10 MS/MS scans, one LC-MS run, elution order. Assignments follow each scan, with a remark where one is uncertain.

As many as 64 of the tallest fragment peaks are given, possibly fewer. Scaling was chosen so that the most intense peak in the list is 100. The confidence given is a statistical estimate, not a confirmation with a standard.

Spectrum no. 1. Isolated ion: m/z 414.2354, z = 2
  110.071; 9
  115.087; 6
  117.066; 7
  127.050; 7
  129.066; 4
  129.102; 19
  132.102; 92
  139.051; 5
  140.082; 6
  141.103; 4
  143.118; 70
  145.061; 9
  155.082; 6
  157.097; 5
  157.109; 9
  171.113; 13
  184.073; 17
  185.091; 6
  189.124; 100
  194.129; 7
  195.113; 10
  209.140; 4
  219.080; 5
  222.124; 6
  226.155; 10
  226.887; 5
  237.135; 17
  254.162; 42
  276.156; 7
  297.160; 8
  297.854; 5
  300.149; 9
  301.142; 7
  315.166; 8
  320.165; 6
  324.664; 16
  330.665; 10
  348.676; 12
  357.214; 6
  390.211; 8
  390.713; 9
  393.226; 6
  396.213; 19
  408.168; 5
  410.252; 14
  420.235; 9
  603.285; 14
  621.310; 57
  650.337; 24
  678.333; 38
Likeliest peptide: unidentified

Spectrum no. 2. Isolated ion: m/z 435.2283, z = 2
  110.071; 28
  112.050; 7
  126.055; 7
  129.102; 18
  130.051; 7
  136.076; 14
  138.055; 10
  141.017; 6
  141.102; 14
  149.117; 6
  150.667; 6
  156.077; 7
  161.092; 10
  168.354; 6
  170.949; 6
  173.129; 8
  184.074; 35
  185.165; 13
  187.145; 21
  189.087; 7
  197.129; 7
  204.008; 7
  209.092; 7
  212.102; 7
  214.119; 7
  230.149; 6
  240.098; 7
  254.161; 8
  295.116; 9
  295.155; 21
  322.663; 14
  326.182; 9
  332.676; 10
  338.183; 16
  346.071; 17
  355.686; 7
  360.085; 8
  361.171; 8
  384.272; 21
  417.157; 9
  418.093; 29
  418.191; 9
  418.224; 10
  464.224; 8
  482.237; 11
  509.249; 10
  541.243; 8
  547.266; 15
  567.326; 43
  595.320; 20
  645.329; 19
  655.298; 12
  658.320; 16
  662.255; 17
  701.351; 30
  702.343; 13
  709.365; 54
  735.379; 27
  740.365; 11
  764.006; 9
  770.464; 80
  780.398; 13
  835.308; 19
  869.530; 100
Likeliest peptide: SLHSGINAA
Reliability: 0.85
Close rivals: another sequence or form, 0.15
Modifications: none | Explained intensity: 21%
Peak assignments: 709.37 is b7 | 567.33 is a6 | 110.07 is immonium H | 595.32 is b6 | 338.18 is b3 | 780.40 is b8 | 482.24 is b5 | 161.09 is y2 | 464.22 is b5-H2O | 173.13 is a2

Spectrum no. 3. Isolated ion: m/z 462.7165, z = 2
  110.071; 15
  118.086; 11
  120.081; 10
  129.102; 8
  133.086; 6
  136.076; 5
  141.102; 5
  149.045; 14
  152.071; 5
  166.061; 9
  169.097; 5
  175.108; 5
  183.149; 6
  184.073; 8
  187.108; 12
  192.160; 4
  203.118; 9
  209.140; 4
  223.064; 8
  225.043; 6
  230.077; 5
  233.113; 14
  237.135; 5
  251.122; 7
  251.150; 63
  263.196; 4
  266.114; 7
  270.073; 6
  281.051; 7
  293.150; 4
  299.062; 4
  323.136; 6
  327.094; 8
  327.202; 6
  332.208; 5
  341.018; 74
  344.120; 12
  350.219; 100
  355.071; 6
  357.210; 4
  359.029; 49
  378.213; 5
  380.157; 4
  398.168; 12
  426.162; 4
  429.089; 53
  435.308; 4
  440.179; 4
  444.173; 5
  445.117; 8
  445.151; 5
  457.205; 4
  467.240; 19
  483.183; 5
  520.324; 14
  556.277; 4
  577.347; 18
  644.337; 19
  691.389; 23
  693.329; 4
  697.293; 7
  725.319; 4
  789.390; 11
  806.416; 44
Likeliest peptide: not identified

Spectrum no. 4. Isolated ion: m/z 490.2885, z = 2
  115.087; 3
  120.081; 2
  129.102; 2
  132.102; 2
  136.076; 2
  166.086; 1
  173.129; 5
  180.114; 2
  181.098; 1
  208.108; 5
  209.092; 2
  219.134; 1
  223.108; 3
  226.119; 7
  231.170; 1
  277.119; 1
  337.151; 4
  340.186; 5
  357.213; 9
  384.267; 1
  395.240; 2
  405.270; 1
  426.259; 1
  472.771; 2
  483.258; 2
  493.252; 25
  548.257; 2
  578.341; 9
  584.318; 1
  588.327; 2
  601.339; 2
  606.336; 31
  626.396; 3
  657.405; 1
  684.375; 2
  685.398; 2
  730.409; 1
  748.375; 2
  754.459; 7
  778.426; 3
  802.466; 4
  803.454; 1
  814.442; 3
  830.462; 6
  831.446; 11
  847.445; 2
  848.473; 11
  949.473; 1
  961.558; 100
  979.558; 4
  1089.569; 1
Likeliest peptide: QPQRLPQL
Reliability: 0.90
Close rivals: none
Modifications: none | Explained intensity: 42%
Peak assignments: 606.34 is b5-NH3 | 493.25 is b4-NH3 | 848.47 is b7 | 831.45 is b7-NH3 | 357.21 is y3 | 226.12 is b2 | 754.46 is y6 | 830.46 is b7-H2O | 208.11 is b2-H2O | 340.19 is y3-NH3 | 337.15 is b3-NH3 | 626.40 is y5 | 132.10 is y1 | 209.09 is b2-NH3 | 426.26 is y7 2+

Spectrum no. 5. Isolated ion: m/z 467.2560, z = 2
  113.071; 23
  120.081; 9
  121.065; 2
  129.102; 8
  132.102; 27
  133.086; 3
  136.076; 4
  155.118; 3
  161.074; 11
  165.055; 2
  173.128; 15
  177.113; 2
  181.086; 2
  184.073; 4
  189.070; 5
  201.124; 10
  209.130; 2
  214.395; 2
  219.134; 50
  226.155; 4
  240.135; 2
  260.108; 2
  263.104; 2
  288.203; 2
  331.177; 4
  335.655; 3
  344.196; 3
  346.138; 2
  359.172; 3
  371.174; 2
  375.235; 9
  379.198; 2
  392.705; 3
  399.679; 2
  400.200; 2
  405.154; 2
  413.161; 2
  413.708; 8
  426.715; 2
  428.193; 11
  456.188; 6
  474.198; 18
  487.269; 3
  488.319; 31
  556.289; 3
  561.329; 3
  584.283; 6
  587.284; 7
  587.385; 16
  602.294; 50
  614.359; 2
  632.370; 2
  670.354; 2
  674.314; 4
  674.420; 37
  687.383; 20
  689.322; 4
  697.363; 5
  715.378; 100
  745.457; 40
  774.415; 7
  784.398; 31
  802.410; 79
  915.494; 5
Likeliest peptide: KPGGFDISL
Reliability: 0.95
Close rivals: none
Modifications: none | Explained intensity: 59%
Peak assignments: 715.38 is b7 | 802.41 is b8 | 219.13 is y2 | 602.29 is b6 | 784.40 is b8-H2O | 132.10 is y1 | 687.38 is a7 | 474.20 is internal-PGGFD | 201.12 is y2-H2O | 120.08 is immonium F | 587.28 is internal-PGGFDI | 774.42 is a8 | 584.28 is b6-H2O | 697.36 is b7-H2O | 226.16 is b2 | 487.27 is b5 | 359.17 is internal-PGGF | 392.71 is b8-H2O 2+ | 263.10 is internal-FD | 209.13 is b2-NH3
Probably co-isolated: GMASVISRL, charge 2, m/z 467.26; its peaks: 189.07 is b2 | 260.11 is b3 | 288.20 is y2 | 375.24 is y3 | 488.32 is y4 | 587.39 is y5 | 674.42 is y6 | 745.46 is y7

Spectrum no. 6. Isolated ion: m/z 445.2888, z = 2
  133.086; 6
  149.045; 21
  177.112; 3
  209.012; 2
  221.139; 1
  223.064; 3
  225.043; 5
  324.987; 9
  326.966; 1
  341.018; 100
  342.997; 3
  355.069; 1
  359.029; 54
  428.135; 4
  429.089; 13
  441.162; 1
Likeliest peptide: unknown

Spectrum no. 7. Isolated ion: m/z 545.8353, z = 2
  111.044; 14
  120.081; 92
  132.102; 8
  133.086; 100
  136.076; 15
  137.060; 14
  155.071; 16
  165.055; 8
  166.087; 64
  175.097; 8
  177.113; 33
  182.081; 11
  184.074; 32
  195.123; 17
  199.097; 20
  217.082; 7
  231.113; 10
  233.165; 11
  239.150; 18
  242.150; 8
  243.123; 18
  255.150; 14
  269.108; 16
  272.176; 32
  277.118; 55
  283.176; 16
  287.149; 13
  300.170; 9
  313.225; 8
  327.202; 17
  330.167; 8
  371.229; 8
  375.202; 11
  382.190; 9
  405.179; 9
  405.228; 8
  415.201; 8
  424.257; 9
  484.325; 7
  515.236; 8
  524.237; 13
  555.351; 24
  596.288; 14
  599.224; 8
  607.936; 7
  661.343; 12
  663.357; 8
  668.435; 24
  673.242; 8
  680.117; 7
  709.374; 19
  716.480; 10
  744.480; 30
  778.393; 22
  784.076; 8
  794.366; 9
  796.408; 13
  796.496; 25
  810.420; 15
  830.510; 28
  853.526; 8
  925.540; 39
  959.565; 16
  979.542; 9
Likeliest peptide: unidentified

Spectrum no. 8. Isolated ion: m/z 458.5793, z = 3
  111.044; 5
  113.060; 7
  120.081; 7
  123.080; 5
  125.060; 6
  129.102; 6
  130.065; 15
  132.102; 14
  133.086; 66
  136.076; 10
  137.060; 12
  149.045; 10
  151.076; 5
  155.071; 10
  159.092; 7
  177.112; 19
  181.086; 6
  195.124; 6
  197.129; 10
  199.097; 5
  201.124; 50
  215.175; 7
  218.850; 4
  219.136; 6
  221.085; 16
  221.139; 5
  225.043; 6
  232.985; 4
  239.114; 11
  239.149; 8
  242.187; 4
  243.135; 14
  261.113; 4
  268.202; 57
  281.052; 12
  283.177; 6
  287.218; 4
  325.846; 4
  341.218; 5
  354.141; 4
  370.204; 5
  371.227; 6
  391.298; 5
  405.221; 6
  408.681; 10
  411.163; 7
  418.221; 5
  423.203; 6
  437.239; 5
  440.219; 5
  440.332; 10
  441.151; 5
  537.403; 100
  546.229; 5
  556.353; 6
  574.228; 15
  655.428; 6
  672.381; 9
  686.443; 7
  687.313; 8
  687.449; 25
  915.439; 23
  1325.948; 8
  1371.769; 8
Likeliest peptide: THDGYLKLWQL
Reliability: 0.90
Close rivals: none
Modifications: none | Explained intensity: 13%
Peak assignments: 574.23 is b5 | 243.14 is y2-NH3 | 132.10 is y1 | 239.11 is b2 | 136.08 is immonium Y | 687.31 is b6 | 411.16 is b4 | 159.09 is immonium W | 546.23 is a5 | 354.14 is b3

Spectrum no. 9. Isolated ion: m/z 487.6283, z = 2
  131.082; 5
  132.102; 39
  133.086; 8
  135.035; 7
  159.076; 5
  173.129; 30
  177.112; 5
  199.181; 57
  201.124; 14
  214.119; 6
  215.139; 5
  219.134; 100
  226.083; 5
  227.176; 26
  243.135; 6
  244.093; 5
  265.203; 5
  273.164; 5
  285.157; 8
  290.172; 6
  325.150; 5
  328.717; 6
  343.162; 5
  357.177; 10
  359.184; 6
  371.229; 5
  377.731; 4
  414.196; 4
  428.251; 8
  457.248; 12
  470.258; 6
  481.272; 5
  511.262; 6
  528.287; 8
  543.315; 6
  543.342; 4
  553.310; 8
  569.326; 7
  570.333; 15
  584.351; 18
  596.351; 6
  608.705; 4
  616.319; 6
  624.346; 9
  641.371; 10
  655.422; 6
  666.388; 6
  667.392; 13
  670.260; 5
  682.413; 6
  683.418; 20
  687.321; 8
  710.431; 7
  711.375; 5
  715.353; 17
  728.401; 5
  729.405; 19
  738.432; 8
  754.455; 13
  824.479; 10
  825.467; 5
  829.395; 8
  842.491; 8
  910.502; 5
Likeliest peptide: not identified

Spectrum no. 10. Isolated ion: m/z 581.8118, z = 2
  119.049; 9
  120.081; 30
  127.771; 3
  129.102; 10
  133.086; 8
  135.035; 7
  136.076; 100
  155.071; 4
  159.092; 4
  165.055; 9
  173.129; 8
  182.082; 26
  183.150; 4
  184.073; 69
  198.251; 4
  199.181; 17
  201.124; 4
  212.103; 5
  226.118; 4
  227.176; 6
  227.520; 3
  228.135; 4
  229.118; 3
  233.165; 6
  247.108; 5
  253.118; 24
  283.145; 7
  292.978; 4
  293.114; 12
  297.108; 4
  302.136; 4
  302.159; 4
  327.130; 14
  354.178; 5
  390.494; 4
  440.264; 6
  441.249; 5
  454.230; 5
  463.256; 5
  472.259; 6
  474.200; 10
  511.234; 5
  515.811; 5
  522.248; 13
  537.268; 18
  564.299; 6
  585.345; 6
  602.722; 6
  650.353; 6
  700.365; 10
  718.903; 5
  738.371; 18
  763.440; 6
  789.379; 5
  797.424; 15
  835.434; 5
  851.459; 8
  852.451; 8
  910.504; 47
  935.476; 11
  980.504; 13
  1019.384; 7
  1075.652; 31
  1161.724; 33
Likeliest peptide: ILFPNDPLYA
Reliability: 0.90
Close rivals: none
Modifications: none | Explained intensity: 41%
Peak assignments: 136.08 is immonium Y | 910.50 is b8 | 120.08 is immonium F | 253.12 is y2 | 537.27 is internal-PNDPL | 199.18 is a2 | 797.42 is b7 | 327.13 is internal-PND | 700.37 is b6 | 474.20 is internal-FPND | 227.18 is b2 | 472.26 is internal-LFPN | 585.35 is b5 | 463.26 is y4 | 789.38 is y7

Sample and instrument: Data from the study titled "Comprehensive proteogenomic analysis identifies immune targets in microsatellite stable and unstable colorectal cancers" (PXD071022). This one is from Homo sapiens. Sample conditions: material: primary tumor tissue (colon); clinical group: colorectal adenocarcinoma; extract: HLA class I peptides (W6/32 immunoprecipitation). Prep note: protease digestion skipped. The mass spectrometer was Orbitrap Ascend.